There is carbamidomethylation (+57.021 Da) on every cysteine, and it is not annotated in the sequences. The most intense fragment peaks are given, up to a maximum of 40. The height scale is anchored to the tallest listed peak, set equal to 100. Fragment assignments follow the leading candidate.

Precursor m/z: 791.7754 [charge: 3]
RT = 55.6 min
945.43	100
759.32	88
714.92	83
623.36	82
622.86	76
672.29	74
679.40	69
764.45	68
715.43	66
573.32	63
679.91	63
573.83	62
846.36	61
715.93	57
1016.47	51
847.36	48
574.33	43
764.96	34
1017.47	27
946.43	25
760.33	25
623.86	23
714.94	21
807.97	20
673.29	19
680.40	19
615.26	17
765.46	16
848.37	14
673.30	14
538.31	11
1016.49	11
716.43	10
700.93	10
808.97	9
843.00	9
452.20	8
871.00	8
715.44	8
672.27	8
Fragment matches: 452.20 is y3, 615.26 is y4, 672.29 is y5, 759.32 is y6, 846.36 is y7, 945.43 is y8, 1016.47 is y9, 538.31 is b10(2+), 573.32 is b11(2+), 623.36 is b12(2+), 679.40 is b13(2+), 714.92 is b14(2+), 764.45 is b15(2+), 807.97 is b16(2+), 871.00 is b18-H2O(2+), 843.00 is b17-NH3(2+) or b17-H2O(2+), 673.29 is y5 isotope, 760.33 is y6 isotope, 946.43 is y8 isotope
ID: LLGYKTIATLAVIAVSSGYYNR
Assignment confidence: 90%
Mass error: -2.5 ppm
Intensity explained: 58%
Protein match: Cytochrome c1, heme protein (P20114)
Location: 202-223
Measured neutral mass: 2372.304 Da
Residues the ladder does not order: L1-L10, Y20-R22

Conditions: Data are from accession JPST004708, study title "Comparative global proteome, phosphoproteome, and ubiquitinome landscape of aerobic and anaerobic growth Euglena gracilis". The sample was obtained from Euglena gracilis. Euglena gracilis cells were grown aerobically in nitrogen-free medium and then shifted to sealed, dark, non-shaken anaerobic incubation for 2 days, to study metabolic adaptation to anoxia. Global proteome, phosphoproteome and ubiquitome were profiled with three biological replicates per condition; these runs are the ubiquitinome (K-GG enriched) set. Digestion was done with trypsin. Low-resolution MS/MS; allow 0.5 m/z on fragment masses.